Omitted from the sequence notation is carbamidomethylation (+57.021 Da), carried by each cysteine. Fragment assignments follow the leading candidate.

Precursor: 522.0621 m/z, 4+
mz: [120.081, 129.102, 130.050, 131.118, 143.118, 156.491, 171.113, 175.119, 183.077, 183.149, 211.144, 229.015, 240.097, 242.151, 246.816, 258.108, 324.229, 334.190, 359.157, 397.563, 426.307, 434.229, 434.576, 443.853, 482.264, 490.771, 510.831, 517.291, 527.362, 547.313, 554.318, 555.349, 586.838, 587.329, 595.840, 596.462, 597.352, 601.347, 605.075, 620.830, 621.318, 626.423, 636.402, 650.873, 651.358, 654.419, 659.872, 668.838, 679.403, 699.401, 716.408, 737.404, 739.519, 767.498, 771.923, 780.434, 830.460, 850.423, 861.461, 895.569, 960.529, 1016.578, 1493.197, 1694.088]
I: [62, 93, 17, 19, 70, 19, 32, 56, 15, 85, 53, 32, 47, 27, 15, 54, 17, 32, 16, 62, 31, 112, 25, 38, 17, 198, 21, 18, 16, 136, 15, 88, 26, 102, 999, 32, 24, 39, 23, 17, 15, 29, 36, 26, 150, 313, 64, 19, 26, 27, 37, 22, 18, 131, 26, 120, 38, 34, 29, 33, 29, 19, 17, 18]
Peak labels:
mz,ion
175.119,y1
334.190,y5++
434.229,y7++
490.771,y8++
547.313,y9++
595.840,y10++
397.563,y10+++
659.872,y11++
716.408,y12++
830.460,y14++
426.307,b4
555.349,b5
654.419,b6
767.498,b7
895.569,b8
850.423,y7-NH3
482.264,y8-NH3++
586.838,y10-H2O++
587.329,y10-NH3++
651.358,y11-NH3++
636.402,b6-H2O
626.423,a6
183.149,internal-PL-CO
211.144,internal-PL
242.151,internal-LQ
324.229,internal-PLI
Peptide: KALIEVLQPLIAEHQARR [confident]
PTMs: none
Molecular formula: C93H161N29O25
Calculated monoisotopic mass: 2084.2218 Da
From protein: Tryptophan--tRNA ligase, cytoplasmic (WARS1, P23381)
Location: 432-449
Taxon: Homo sapiens
Residues whose order the peaks leave open: K1-I4, A12-E13, H14-R17

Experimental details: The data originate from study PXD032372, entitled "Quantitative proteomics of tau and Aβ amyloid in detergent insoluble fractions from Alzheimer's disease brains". The sample material stems from Homo sapiens. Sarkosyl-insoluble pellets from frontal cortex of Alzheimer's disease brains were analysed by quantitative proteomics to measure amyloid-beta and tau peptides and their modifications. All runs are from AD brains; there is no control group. Conditions of this sample: material: frontal cortex; clinical group: Alzheimer's disease. Protein digestion was performed with Lys-N. For these measurements the instrument was Orbitrap Eclipse and fragmentation was done by HCD.